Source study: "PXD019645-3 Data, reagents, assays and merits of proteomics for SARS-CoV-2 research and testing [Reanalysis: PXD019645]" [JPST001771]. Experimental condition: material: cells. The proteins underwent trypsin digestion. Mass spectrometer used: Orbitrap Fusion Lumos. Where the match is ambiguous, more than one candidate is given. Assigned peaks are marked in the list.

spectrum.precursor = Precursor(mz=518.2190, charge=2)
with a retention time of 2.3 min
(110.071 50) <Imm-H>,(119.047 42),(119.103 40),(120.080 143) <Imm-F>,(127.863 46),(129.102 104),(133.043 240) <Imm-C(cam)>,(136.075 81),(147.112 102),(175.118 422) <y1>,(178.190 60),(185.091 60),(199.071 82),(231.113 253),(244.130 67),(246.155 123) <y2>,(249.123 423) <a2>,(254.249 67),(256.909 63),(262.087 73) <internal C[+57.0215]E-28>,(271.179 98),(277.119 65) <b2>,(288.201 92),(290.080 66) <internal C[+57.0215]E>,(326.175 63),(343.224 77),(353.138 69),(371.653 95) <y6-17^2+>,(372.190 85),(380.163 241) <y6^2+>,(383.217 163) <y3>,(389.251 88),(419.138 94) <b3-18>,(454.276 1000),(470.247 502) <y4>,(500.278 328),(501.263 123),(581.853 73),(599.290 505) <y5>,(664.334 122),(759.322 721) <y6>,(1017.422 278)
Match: EFC[+57.0215]ESHAR
Confidence: 99%
Not ruled out: none
Modified residues: carbamidomethylation on C3
Monoisotopic mass: 1034.4240 Da
Share of listed intensity explained: 52%
Backbone bonds with an ion: 6 of 7
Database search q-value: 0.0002
Measured neutral mass: 1034.423 Da